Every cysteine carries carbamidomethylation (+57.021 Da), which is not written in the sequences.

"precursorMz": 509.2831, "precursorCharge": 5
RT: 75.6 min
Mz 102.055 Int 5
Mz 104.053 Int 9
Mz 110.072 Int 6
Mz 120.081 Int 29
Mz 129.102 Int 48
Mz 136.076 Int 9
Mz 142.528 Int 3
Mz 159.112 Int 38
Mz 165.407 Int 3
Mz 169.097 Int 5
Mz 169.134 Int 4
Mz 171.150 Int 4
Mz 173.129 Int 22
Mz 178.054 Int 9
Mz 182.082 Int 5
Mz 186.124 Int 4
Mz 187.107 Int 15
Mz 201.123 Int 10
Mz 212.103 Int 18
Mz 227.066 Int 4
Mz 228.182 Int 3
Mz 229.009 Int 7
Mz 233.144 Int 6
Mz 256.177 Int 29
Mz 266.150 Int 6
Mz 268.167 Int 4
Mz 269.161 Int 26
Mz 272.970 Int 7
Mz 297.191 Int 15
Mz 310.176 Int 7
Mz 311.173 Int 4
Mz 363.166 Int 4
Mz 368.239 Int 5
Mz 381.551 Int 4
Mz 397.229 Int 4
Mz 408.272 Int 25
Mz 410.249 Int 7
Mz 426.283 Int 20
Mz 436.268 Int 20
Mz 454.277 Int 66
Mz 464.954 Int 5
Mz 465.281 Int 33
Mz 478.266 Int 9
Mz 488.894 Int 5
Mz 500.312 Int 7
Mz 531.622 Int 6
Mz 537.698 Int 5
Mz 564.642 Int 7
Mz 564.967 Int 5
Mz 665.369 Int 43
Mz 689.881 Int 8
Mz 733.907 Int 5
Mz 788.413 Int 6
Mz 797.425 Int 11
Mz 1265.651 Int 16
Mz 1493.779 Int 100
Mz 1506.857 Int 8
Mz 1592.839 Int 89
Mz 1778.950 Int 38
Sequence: RVPTPNVSVVDLTCRLEKPAKY
Est. probability: 99%
Calculated monoisotopic mass: 2541.3737 Da
Mass error: +2.1 ppm
Explained intensity: 61%
Bond coverage: 11 of 21
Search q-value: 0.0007
Measured neutral mass: 2541.379 Da
Residues the ladder does not order: R1-V2, P3-T4, P5-N6, D11-T13, C14-K18, P19-A20
Peaks accounted for: 102.055: Imm-E | 136.076: Imm-Y | 159.112: internal-VS-CO | 169.097: internal-PA | 182.082: y1 | 187.107: internal-VS | 212.103: internal-PN | 228.182: a2 | 256.177: b2 | 297.191: internal-KPA | 310.176: y2 | 311.173: internal-PNV | 426.283: a4 | 436.268: b4-H2O | 454.277: b4 | 478.266: y4 | 531.622: y13+++ | 564.642: y14+++ | 665.369: b6 | 689.881: b13++ | 788.413: y13-NH3++ | 1493.779: y12 | 1592.839: y13 | 1778.950: y15

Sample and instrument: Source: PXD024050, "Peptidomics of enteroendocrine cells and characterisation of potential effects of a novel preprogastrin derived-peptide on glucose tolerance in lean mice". The sample was prepared from Mus musculus. The analysis was done without digesting the sample with a protease. Run on Q Exactive.